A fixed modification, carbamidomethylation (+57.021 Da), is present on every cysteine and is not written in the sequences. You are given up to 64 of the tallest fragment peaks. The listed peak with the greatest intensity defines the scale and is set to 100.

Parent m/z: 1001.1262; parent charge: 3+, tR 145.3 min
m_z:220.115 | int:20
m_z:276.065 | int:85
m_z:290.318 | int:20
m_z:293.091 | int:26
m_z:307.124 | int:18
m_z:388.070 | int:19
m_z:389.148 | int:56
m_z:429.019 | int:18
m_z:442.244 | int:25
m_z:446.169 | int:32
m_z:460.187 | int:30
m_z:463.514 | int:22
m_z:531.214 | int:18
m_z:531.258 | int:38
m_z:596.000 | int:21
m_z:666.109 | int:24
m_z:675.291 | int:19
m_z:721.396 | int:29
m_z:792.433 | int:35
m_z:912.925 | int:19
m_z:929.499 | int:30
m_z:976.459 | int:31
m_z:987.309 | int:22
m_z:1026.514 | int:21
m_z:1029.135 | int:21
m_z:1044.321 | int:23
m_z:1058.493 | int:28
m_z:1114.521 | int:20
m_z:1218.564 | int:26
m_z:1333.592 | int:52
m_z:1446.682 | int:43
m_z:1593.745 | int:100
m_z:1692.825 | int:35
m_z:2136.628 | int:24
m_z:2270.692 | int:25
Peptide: GICDLAEQYGAMVFIDECHATGFLGAR, probability 0.90
Modifications: only the fixed ones; Precursor error: -0.0 ppm; Explained intensity: 46%; Cleavages seen: 10 of 26; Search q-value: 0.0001; Protein: 2-amino-3-ketobutyrate coenzyme A ligase, mitochondrial (GCAT, A0A671YMF8); Location: 222-248; Organism: Sparus aurata; Neutral mass: 3000.357 Da
Explained peaks:
ICD internal	389.148
b4	446.169
CDLA internal	460.187
y7	721.396
y8	792.433
y9	929.499
y18 2+	976.459
y11	1218.564
y12	1333.592
y13	1446.682
y14	1593.745
y15	1692.825

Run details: Organism(s): Sparus aurata. Sample conditions: material: liver; trial: net handling; time: 45 days. The proteins were cleaved with trypsin. Analysis was carried out on Q Exactive.